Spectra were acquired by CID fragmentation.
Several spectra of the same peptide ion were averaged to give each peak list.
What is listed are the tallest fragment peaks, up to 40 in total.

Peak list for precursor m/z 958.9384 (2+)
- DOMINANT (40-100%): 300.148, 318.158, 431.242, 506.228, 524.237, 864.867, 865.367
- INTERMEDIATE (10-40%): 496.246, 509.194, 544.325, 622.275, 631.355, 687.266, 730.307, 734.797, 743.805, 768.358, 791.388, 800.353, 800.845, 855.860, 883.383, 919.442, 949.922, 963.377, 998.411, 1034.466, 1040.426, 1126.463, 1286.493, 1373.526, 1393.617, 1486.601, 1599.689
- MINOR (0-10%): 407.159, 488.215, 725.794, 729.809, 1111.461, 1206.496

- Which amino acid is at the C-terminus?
  The residue is lysine (K).

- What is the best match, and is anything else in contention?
  EHASVPFDDQC[+57.0215]SILEK[+42.0106] (confidence 99%)

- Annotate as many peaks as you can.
  318.16 [y2], 431.24 [y3], 544.33 [y4], 631.36 [y5], 791.39 [y6], 919.44 [y7], 1034.47 [y8], 1393.62 [y11], 524.24 [b5], 768.36 [b7], 883.38 [b8], 998.41 [b9], 1126.46 [b10], 1286.49 [b11], 1373.53 [b12], 687.27 [b12^2], 1486.60 [b13], 743.81 [b13^2], 1599.69 [b14], 800.35 [b14^2], 864.87 [b15^2], 300.15 [y2-H2O], 407.16 [b4-H2O], 506.23 [b5-H2O], 865.37 [b8-H2O], 734.80 [b13-H2O^2], 855.86 [b15-H2O^2], 496.25 [a5], 949.92 [prec-H2O^2], 800.85 [b14^2 13C]

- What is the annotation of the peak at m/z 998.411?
  m/z 998.411 is assigned as b9, that is, the first 9 residues (EHASVPFDD), charge 1+.

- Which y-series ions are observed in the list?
  y2, y3, y4, y5, y6, y7, y8 and y11.

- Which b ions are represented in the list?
  b5, b7, b8, b9, b10, b11, b12, b13, b14 and b15.